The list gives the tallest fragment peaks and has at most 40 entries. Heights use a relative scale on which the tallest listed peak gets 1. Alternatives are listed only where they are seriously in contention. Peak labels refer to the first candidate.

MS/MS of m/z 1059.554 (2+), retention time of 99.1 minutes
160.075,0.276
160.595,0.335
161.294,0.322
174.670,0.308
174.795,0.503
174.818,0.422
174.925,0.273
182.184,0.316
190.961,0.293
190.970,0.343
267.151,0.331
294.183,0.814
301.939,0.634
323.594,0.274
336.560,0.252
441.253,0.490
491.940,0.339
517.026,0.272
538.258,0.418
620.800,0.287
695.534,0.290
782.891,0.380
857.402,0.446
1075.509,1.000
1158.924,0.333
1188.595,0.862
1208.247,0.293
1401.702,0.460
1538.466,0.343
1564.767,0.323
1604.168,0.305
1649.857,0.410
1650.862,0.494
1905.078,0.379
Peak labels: nothing assigned
Rank 1: unassigned

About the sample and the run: The sample was prepared from Homo sapiens. The sample: strain: MDA-MB-231; material: conditioned medium (secretome); health: breast cancer; time: 48 h conditioning. Protease used: trypsin. The instrument was Q Exactive HF.